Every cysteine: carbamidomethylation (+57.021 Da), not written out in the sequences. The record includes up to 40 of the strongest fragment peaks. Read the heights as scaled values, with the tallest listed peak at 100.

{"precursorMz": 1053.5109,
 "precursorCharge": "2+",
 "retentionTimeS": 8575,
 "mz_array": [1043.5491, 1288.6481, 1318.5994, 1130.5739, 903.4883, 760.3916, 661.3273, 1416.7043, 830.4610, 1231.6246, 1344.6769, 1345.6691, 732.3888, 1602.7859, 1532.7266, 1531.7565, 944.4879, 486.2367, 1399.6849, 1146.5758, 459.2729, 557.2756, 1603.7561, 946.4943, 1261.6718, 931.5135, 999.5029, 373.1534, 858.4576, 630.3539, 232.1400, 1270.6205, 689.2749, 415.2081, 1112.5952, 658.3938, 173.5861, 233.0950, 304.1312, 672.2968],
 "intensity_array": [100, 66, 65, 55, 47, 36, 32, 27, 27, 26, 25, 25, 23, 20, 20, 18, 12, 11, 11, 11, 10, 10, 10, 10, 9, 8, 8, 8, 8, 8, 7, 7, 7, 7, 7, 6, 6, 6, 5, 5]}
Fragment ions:
y(2)+	232.14
y(4)+	459.27
y(6)+	661.33
y(7)+	760.39
y(9)+	946.49
y(10)+	1043.55
y(11)+	1130.57
y(12)+	1231.62
y(13)+	1288.65
y(14)+	1416.70
y(16)+	1602.79
b(2)+	233.10
b(3)+	304.13
b(16)+	1532.73
y(13)-H2O+	1270.62
y(14)-NH3+	1399.68
b(4)-H2O+	373.15
b(5)-H2O+	486.24
b(6)-H2O+	557.28
b(7)-H2O+	672.30
Best candidate: TMASLADQGTSPSVVSDQVGR (0.99)
Modifications: none
Chemical formula: C85H144N26O34S
Error: +0.6 ppm
Backbone bonds with an ion: 14 of 20
Measured neutral mass: 2105.007 Da
Order taken from the database: T1-M2, S4-L5, A6-D7, S13-V14, Q18-V19, G20-R21

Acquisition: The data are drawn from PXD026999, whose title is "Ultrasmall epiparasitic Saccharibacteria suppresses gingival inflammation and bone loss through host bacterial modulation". Sample from Schaalia odontolytica. Conditions of this sample: material: cell wall; medium: brain heart infusion (BHI) broth; time: 24 h growth; extract: mutanolysin-released cell wall proteins. Protein digestion was performed with trypsin. The experiment used Orbitrap Fusion as its mass spectrometer.